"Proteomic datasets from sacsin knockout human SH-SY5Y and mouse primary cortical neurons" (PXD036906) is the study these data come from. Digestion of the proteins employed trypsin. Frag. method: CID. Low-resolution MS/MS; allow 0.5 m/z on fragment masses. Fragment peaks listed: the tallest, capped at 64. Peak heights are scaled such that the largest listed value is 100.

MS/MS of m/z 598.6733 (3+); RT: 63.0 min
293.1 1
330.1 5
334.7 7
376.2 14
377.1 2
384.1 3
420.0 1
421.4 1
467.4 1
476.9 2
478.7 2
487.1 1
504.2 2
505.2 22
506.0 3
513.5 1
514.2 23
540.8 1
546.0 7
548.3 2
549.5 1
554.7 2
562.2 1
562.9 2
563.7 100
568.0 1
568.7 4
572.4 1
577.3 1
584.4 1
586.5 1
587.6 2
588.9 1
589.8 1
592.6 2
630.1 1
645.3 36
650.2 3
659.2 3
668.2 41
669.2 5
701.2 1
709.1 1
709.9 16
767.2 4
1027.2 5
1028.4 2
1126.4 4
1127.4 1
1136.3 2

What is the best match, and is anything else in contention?
[TMT6plex]-ALIENADAVYEK[TMT6plex], 0.99

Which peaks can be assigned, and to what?
b9++ = 563.7; y3 = 668.2; b10++ = 645.3; b8++ = 514.2; y2 = 505.2; b11++ = 709.9; y1 = 376.2; y3++ = 334.7; y3 iso1 = 669.2; b8 = 1027.2; b9 = 1126.4; y4 = 767.2; y2 iso1 = 506.0; y4++ = 384.1; y3-H2O = 650.2; precursor-H2O+++ = 592.6; b9-H2O++ = 554.7; b7++ = 478.7; b8 iso1 = 1028.4; y1 iso1 = 377.1; b9 iso1 = 1127.4